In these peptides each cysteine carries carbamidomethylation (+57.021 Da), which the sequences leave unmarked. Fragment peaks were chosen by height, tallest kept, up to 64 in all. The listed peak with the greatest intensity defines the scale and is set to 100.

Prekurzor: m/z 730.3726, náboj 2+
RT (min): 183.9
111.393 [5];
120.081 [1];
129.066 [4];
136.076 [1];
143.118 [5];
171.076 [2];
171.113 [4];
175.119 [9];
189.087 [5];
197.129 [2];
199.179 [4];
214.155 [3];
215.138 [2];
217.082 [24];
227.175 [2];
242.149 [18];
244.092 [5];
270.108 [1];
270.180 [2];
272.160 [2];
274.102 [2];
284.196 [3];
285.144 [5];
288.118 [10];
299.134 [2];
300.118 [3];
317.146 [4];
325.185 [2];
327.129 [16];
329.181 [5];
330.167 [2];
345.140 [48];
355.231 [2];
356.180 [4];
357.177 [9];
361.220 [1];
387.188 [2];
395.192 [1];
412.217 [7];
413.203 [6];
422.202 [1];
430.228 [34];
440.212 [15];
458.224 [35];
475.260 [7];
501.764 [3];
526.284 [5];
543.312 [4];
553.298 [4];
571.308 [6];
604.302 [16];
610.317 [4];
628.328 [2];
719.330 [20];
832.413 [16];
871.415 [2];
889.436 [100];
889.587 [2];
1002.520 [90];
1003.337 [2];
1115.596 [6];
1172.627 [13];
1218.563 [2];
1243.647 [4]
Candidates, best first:
1. TDAGIIGLDENSVR - high, 99%
Modified residues: none | Monoisotopic mass: 1458.7314 Da | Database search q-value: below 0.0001 | From protein: Alkaline phosphatase (TRIADDRAFT_22012, B3RR73) | Position in protein: 86-99 | Measured neutral mass: 1458.731 Da | Order taken from the database: T1-D2, S12-V13
Peak identities: 129.066 -> int AG, 143.118 -> int GI-CO, 171.113 -> int GI, 175.119 -> y1, 189.087 -> a2, 199.179 -> int II-CO, 217.082 -> b2, 227.175 -> int II, 242.149 -> int AGI, 244.092 -> int EN, 270.108 -> b3-H2O, 284.196 -> int GII, 288.118 -> b3, 317.146 -> a4, 327.129 -> b4-H2O, 345.140 -> b4, 355.231 -> int AGII, 357.177 -> int DAGI, 361.220 -> y3, 430.228 -> a5, 440.212 -> b5-H2O, 458.224 -> b5, 475.260 -> y4, 501.764 -> y9²⁺, 543.312 -> a6, 553.298 -> b6-H2O, 571.308 -> b6, 604.302 -> y5, 610.317 -> b7-H2O, 628.328 -> b7, 719.330 -> y6, 832.413 -> y7, 889.436 -> y8, 1002.520 -> y9, 1115.596 -> y10, 1172.627 -> y11

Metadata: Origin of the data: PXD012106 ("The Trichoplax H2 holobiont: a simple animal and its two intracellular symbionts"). The sample was sourced from Trichoplax sp. H2. The digesting enzyme was trypsin. Measured on Q Exactive (HCD).